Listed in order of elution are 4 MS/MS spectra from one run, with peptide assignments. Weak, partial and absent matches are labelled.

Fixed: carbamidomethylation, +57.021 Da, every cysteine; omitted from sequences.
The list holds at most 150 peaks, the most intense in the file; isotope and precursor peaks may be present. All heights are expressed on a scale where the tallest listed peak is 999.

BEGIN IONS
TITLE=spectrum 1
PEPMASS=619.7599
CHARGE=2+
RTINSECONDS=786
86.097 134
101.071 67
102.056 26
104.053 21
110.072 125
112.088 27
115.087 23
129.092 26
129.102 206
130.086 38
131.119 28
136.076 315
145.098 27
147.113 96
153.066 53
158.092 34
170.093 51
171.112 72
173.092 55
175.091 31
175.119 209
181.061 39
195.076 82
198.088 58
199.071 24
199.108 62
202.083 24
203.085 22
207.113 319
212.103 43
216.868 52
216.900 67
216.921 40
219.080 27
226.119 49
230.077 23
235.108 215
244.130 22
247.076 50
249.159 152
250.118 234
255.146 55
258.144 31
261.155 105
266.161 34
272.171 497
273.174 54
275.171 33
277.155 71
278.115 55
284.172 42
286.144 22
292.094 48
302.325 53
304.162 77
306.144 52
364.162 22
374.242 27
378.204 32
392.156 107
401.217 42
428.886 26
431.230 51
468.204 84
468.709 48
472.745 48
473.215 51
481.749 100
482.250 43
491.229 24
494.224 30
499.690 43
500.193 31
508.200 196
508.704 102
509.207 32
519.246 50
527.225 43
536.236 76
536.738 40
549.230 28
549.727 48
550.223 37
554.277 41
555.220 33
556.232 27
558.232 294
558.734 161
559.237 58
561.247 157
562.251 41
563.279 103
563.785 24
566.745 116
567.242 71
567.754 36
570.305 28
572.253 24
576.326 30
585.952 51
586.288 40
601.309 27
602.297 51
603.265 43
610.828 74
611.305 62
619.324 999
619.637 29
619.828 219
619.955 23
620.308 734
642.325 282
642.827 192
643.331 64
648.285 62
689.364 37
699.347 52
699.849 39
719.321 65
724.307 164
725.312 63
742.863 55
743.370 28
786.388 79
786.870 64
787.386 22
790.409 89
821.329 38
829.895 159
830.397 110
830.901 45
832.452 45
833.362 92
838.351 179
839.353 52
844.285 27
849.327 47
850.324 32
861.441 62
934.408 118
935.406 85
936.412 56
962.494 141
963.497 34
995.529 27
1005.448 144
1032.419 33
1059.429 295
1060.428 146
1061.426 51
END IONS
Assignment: unidentified
A peptide near this m/z would explain some peaks: AYATNAEDEQK, charge 2, m/z 620.28; its peaks: 147.113 y1; 235.108 b2; 275.171 y2; 306.144 b3; 648.285 y5; 719.321 y6; 833.362 y7; 934.408 y8; 1005.448 y9

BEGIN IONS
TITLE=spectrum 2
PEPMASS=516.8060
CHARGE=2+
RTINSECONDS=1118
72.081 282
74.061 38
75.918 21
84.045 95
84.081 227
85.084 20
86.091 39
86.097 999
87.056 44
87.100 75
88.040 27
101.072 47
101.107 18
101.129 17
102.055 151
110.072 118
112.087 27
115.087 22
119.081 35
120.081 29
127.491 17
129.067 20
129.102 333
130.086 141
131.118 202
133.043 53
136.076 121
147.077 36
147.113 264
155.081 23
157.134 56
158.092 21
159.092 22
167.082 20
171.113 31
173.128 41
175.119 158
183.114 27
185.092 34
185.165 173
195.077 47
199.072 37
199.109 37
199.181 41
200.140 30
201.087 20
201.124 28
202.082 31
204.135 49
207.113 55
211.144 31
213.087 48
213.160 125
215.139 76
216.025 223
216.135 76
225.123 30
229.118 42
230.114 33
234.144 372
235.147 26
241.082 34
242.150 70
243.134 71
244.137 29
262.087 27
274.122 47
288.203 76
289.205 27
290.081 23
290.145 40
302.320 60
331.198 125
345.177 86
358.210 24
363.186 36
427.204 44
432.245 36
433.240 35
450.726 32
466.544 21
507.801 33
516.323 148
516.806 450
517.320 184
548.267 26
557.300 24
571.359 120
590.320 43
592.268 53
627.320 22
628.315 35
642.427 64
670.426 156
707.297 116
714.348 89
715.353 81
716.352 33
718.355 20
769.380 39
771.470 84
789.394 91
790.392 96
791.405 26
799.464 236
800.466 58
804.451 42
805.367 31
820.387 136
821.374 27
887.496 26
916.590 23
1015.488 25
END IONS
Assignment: RITSLVESK (0.55)
Ion assignments: 72.081 imm(V); 74.061 imm(T); 84.045 imm(E-H2O); 84.081 imm(K-NH3); 85.084 imm(K-NH3) isotope; 86.097 imm(L/I); 87.100 imm(L/I) isotope; 101.107 imm(K); 102.055 imm(E); 112.087 imm(R-NH3); 129.102 y1-H2O; 130.086 y1-NH3; 147.113 y1; 216.135 y2-H2O; 234.144 y2; 235.147 y2 isotope; 345.177 y3-H2O; 363.186 y3; 507.801 p-H2O^2+; 516.806 p^2+; 571.359 b5; 642.427 a6; 670.426 b6; 771.470 a7; 799.464 b7; 800.466 b7 isotope

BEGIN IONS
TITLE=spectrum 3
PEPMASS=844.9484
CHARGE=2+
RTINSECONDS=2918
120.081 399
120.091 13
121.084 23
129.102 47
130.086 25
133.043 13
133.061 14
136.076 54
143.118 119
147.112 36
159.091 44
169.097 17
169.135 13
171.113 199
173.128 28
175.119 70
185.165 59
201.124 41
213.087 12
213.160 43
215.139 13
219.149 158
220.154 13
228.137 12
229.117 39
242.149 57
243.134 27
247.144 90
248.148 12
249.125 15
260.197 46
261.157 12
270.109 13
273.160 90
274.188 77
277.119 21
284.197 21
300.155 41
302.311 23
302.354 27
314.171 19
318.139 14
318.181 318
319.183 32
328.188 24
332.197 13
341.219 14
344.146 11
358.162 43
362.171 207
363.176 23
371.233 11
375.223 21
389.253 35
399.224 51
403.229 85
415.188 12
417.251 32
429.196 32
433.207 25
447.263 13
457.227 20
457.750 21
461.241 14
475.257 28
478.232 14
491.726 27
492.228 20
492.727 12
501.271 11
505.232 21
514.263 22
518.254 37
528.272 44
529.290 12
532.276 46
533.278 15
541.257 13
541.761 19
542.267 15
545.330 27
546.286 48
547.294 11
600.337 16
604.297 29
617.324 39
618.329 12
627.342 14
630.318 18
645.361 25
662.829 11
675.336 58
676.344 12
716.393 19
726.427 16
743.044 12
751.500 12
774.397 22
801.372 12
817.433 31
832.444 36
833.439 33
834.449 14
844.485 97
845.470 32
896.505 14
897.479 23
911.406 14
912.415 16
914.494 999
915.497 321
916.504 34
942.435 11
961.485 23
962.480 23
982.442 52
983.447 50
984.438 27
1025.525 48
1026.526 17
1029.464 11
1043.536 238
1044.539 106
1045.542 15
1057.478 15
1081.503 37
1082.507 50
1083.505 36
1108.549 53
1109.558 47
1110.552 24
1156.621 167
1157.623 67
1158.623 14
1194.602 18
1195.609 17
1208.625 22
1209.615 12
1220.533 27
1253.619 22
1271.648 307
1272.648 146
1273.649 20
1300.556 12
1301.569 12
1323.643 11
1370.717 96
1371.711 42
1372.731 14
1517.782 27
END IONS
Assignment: unknown
A peptide near this m/z would explain some peaks: VLECHGSQAVLQVFEGTEGLDIK, charge 3, m/z 843.76; its peaks: 147.112 y1; 213.160 b2; 260.197 y2; 375.223 y3; 545.330 y5; 832.444 y8; 911.406 b8; 961.485 y9; 982.442 b9; 1081.503 b10; 1108.549 y10

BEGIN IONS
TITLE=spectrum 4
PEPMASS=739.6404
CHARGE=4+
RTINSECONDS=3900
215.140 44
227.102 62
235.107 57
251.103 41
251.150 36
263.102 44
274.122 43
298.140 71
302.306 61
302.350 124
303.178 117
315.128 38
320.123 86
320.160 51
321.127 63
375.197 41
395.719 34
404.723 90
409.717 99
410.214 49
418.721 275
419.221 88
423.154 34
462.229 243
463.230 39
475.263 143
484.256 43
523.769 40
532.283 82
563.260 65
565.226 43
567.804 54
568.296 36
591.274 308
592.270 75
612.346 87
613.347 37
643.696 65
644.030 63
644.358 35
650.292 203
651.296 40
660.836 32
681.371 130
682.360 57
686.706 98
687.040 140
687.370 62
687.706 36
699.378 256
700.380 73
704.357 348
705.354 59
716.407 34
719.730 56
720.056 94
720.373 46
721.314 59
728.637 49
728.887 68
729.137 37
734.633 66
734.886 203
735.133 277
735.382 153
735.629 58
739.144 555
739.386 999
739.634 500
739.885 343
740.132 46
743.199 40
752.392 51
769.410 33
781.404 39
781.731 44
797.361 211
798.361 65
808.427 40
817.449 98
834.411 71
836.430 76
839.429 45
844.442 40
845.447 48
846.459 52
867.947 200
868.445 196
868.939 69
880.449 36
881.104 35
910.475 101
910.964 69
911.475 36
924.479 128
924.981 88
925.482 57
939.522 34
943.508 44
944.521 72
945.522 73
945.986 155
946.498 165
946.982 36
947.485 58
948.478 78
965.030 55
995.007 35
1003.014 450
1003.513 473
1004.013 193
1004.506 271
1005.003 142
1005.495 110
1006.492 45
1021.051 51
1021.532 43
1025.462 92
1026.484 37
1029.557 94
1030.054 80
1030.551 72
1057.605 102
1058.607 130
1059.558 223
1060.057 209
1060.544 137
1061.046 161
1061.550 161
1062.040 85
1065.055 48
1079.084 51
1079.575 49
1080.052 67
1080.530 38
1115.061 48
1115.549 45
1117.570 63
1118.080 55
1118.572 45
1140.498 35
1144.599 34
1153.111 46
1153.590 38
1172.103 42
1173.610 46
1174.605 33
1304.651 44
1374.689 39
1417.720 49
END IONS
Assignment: no reliable match

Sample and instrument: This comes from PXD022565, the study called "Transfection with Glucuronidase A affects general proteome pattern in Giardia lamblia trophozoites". The specimen is from Giardia duodenalis assemblage B. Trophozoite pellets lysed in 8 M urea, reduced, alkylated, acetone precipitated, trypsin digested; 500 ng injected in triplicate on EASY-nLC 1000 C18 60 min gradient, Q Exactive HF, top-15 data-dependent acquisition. Sample conditions: strain: WBC6; material: trophozoites; genotype: wild type (untransfected); medium: modified TYI-S-33. Protease for the digest: trypsin. MS instrument: Q Exactive HF | fragmentation: HCD.